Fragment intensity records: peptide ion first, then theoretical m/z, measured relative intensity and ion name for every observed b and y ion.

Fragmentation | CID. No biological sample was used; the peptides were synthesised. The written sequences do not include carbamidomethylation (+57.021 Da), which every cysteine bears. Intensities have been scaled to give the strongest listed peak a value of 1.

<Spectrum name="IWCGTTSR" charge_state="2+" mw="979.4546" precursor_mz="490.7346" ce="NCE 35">
<mass_to_charge>175.119 261.138 262.151 300.171 341.153 363.199 434.193 460.201 464.246 517.223 521.268 618.270 681.298 719.318 806.350 867.378</mass_to_charge>
<height>0.01 0.01 0.01 0.41 0.03 0.03 0.13 0.20 0.03 0.01 0.29 0.01 1.00 0.01 0.01 0.04</height>
<assignment>"y(1)" "y(5)²⁺" "y(2)" "b(2)" "y(6)²⁺" "y(3)" "y(7)²⁺" "b(3)" "y(4)" "b(4)" "y(5)" "b(5)" "y(6)" "b(6)" "b(7)" "y(7)"</assignment>
</Spectrum>

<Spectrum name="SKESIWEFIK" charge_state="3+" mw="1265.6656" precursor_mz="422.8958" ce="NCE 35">
<mass_to_charge>147.113 173.092 204.136 216.134 260.197 268.658 273.150 345.177 361.697 366.190 407.265 418.239 430.711 432.209 504.245 526.277 536.308 545.293 560.787 590.324 722.387 731.372 835.471 860.415 1007.483</mass_to_charge>
<height>0.04 0.01 0.01 0.09 0.03 0.02 0.20 0.03 1.00 0.34 0.15 0.01 0.01 0.08 0.02 0.08 0.35 0.41 0.06 0.01 0.56 0.03 0.01 0.01 0.01</height>
<assignment>"y(1)" "b(3)²⁺" "y(3)²⁺" "b(2)" "y(2)" "y(4)²⁺" "b(5)²⁺" "b(3)" "y(5)²⁺" "b(6)²⁺" "y(3)" "y(6)²⁺" "b(7)²⁺" "b(4)" "b(8)²⁺" "y(8)²⁺" "y(4)" "b(5)" "b(9)²⁺" "y(9)²⁺" "y(5)" "b(6)" "y(6)" "b(7)" "b(8)"</assignment>
</Spectrum>

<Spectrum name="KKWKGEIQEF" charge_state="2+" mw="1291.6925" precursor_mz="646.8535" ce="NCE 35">
<mass_to_charge>257.197 295.129 379.221 423.187 435.763 443.277 499.793 536.271 564.314 571.371 582.806 628.393 665.314 722.336 757.436 850.430 870.520 998.578 1036.510 1127.621 1164.605</mass_to_charge>
<height>0.04 0.02 0.01 0.04 0.02 0.09 0.18 0.03 1.00 0.20 0.31 0.08 0.01 0.05 0.09 0.10 0.21 0.24 0.29 0.02 0.14</height>
<assignment>"b(2)" "y(2)" "b(6)²⁺" "y(3)" "b(7)²⁺" "b(3)" "b(8)²⁺" "y(4)" "b(9)²⁺" "b(4)" "y(9)²⁺" "b(5)" "y(5)" "y(6)" "b(6)" "y(7)" "b(7)" "b(8)" "y(8)" "b(9)" "y(9)"</assignment>
</Spectrum>

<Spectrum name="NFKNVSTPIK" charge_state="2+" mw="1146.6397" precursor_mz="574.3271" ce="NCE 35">
<mass_to_charge>260.197 262.119 273.168 302.166 357.250 379.724 390.214 396.206 443.771 458.297 501.274 504.257 517.306 545.329 603.325 644.398 690.357 758.441 791.405 886.536 888.457 1001.541 1033.604</mass_to_charge>
<height>0.01 0.10 0.01 0.01 0.25 0.01 0.04 0.01 0.49 0.12 0.02 0.08 0.37 0.30 0.11 0.22 0.05 1.00 0.13 0.49 0.02 0.12 0.01</height>
<assignment>"y(2)" "b(2)" "y(5)²⁺" "b(5)²⁺" "y(3)" "y(7)²⁺" "b(3)" "b(7)²⁺" "y(8)²⁺" "y(4)" "b(9)²⁺" "b(4)" "y(9)²⁺" "y(5)" "b(5)" "y(6)" "b(6)" "y(7)" "b(7)" "y(8)" "b(8)" "b(9)" "y(9)"</assignment>
</Spectrum>

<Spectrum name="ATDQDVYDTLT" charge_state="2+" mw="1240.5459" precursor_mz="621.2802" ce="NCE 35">
<mass_to_charge>233.150 288.119 334.197 416.178 449.224 531.205 612.288 630.273 711.356 793.336 826.383 908.363 954.441 1009.411 1069.468 1122.495</mass_to_charge>
<height>0.01 0.01 0.01 0.07 0.09 0.03 1.00 0.10 0.02 0.12 0.53 0.02 0.01 0.06 0.01 0.07</height>
<assignment>"y(2)" "b(3)" "y(3)" "b(4)" "y(4)" "b(5)" "y(5)" "b(6)" "y(6)" "b(7)" "y(7)" "b(8)" "y(8)" "b(9)" "y(9)" "b(10)"</assignment>
</Spectrum>

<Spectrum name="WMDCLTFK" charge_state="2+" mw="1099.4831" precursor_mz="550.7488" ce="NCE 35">
<mass_to_charge>294.181 318.127 392.189 395.229 433.154 457.709 508.313 593.185 668.344 706.269 783.371 807.316 914.411 954.385</mass_to_charge>
<height>0.08 0.15 0.01 0.07 0.04 0.01 0.03 0.01 0.10 0.02 1.00 0.02 0.17 0.02</height>
<assignment>"y(2)" "b(2)" "y(6)²⁺" "y(3)" "b(3)" "y(7)²⁺" "y(4)" "b(4)" "y(5)" "b(5)" "y(6)" "b(6)" "y(7)" "b(7)"</assignment>
</Spectrum>

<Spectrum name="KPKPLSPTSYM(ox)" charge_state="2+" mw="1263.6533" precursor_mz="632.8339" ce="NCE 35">
<mass_to_charge>226.155 326.213 329.117 354.250 416.149 425.263 451.303 468.779 517.196 520.260 550.311 564.387 568.786 614.249 651.419 701.281 748.472 814.365 849.519 911.418 936.551 1039.513 1099.615 1136.566</mass_to_charge>
<height>0.35 0.01 0.36 0.20 0.13 0.02 0.04 0.08 0.04 0.03 0.68 0.27 0.62 1.00 0.50 0.25 0.04 0.07 0.27 0.51 0.36 0.40 0.63 0.11</height>
<assignment>"b(2)" "b(6)²⁺" "y(2)" "b(3)" "y(3)" "b(8)²⁺" "b(4)" "b(9)²⁺" "y(4)" "y(9)²⁺" "b(10)²⁺" "b(5)" "y(10)²⁺" "y(5)" "b(6)" "y(6)" "b(7)" "y(7)" "b(8)" "y(8)" "b(9)" "y(9)" "b(10)" "y(10)"</assignment>
</Spectrum>

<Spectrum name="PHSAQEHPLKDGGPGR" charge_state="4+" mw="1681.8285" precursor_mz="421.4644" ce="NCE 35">
<mass_to_charge>165.100 175.119 193.611 222.122 229.458 232.140 235.119 261.127 263.121 267.152 279.635 295.472 299.503 322.151 325.648 329.193 333.167 343.683 345.189 375.865 386.215 388.204 393.188 394.178 400.225 414.207 430.890 433.214 443.236 448.751 452.221 454.569 499.246 503.580 521.247 529.266 558.263 563.294 581.802 620.807 645.831 649.318 650.289 677.829 681.350 686.358 724.866 726.355 787.348 799.442 896.495 997.485 1033.554</mass_to_charge>
<height>0.05 0.01 0.01 0.01 0.01 0.03 0.43 0.01 0.01 0.01 0.02 0.01 0.11 0.02 0.01 0.08 0.01 0.09 0.11 0.03 0.09 0.05 0.28 0.22 1.00 0.12 0.05 0.03 0.19 0.79 0.13 0.12 0.08 0.03 0.03 0.50 0.12 0.09 0.08 0.01 0.10 0.01 0.06 0.01 0.04 0.05 0.03 0.01 0.01 0.01 0.02 0.01 0.01</height>
<assignment>"y(3)²⁺" "y(1)" "y(4)²⁺" "y(5)²⁺" "y(7)³⁺" "y(2)" "b(2)" "b(5)²⁺" "b(7)³⁺" "y(8)³⁺" "y(6)²⁺" "b(8)³⁺" "y(9)³⁺" "b(3)" "b(6)²⁺" "y(3)" "b(9)³⁺" "y(7)²⁺" "y(10)³⁺" "b(10)³⁺" "y(4)" "y(11)³⁺" "b(4)" "b(7)²⁺" "y(8)²⁺" "b(11)³⁺" "y(12)³⁺" "b(12)³⁺" "y(5)" "y(9)²⁺" "b(13)³⁺" "y(13)³⁺" "b(9)²⁺" "b(15)³⁺" "b(5)" "y(15)³⁺" "y(6)" "b(10)²⁺" "y(11)²⁺" "b(11)²⁺" "y(12)²⁺" "b(12)²⁺" "b(6)" "b(13)²⁺" "y(13)²⁺" "y(7)" "y(14)²⁺" "b(14)²⁺" "b(7)" "y(8)" "y(9)" "b(9)" "y(10)"</assignment>
</Spectrum>